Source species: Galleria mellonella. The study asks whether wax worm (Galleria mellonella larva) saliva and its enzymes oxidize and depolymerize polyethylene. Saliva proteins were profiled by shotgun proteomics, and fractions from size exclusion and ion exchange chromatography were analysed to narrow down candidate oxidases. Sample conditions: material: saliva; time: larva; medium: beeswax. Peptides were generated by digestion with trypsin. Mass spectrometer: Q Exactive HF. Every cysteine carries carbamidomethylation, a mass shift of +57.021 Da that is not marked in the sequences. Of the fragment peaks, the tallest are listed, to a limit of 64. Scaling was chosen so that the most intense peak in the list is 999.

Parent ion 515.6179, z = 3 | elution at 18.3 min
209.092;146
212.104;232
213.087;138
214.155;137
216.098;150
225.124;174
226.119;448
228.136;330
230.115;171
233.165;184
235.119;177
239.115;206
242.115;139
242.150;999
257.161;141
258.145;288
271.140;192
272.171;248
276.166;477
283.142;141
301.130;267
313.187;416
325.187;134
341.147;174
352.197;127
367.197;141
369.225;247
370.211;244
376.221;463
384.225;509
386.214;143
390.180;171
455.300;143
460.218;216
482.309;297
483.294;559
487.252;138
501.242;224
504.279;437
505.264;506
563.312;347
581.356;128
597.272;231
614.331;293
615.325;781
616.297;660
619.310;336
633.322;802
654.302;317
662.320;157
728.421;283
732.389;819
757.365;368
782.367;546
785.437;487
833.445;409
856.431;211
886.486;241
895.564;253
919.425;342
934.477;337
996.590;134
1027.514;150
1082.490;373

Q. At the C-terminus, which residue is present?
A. Lysine [K].

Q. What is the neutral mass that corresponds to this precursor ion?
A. Computed: 1543.832 Da. Method: (m/z − 1.00728) × 3.

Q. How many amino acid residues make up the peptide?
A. 14 residues.

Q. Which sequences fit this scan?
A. LQAAVQTTVQETQK
Confidence in the match: secure

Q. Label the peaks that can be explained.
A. y3 376.221; y4 505.264; y5 633.322; y6 732.389; y7 833.445; y8 934.477; b2 242.150; b3 313.187; b4 384.225; b5 483.294; y2-H2O 257.161; y2-NH3 258.145; y4-H2O 487.252; y5-NH3 616.297; b2-NH3 225.124; b4-NH3 367.197; a2 214.155; a5 455.300; internal-QAA 271.140; internal-QAAV 370.211

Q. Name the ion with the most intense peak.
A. m/z 242.150 = b2; the first 2 residues (LQ), charge 1+.

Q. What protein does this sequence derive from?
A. Apolipophorin-3 (LOC113516387, A0ABM3MKB6), residues 128 to 141.

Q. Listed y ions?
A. y3, y4, y5, y6, y7 and y8.

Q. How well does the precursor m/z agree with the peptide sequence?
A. Compared with the calculated m/z (515.6141), the error amounts to +7.3 ppm.